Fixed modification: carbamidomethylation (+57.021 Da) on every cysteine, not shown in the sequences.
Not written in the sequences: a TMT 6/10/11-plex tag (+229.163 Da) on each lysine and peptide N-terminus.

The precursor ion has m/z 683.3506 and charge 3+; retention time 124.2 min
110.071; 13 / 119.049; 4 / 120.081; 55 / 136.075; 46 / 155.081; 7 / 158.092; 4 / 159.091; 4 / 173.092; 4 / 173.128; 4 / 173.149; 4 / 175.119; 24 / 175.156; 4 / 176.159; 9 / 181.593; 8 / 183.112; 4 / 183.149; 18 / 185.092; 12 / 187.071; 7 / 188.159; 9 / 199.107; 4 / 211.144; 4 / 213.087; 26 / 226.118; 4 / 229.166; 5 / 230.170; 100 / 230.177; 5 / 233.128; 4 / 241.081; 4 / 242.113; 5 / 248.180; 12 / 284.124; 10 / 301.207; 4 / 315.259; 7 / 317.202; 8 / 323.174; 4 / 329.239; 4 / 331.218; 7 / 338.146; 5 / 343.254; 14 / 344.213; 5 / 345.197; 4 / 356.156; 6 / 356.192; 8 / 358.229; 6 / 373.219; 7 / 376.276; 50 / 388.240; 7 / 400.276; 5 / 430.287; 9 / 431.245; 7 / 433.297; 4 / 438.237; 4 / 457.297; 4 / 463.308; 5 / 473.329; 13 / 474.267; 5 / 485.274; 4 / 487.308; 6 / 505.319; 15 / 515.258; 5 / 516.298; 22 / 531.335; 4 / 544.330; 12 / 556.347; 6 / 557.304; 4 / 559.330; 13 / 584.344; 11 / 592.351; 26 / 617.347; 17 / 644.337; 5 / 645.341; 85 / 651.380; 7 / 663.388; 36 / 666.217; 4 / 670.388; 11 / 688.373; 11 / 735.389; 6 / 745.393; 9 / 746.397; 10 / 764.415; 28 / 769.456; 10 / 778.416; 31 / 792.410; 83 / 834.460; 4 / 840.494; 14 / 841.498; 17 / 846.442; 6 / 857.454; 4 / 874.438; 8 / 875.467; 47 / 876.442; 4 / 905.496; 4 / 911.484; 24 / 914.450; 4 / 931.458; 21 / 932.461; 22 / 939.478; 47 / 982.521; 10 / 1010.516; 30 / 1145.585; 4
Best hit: TGQEFFAYPDASEK
Probability correct: 99%
Formula: C88[13C]8H140N18[15N]2O29
Theoretical neutral mass: 2047.0304 Da
Precursor error: -0.2 ppm
Intensity explained: 61%
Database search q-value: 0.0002
Observed mass: 2047.030 Da
Order taken from the database: none
Assignments: 230.170 -> tag ion, 645.341 -> b4, 792.410 -> b5, 120.081 -> Imm-F, 376.276 -> y1, 875.467 -> y6, 939.478 -> b6, 136.075 -> Imm-Y, 663.388 -> y4, 778.416 -> y5, 1010.516 -> b7, 764.415 -> a5, 213.087 -> int(PD), 592.351 -> y3, 911.484 -> a6, 516.298 -> b3, 617.347 -> a4, 505.319 -> y2, 185.092 -> int(PD-CO), 982.521 -> a7, 284.124 -> int(PDA), 331.218 -> b1, 388.240 -> b2, 187.071 -> int(DA), 487.308 -> y2-H2O, 438.237 -> y6++, 857.454 -> y6-H2O
Apparently also in the isolation window: SLEEGEGPIAVIM[+15.9949]TPTR [z=3] - 175.119 -> y1, 373.219 -> y3, 430.287 -> b2, 474.267 -> y4, 559.330 -> b3, 688.373 -> b4, 745.393 -> b5, 874.438 -> b6, 931.458 -> b7

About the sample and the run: Organism of origin: Sus scrofa domesticus. The sample: material: lung tissue; tmt mix: control and hydrogen sulfide inhalation lung samples; fraction: fraction 4. The digesting enzyme was trypsin. Recorded with HCD fragmentation (instrument: Orbitrap Fusion Lumos).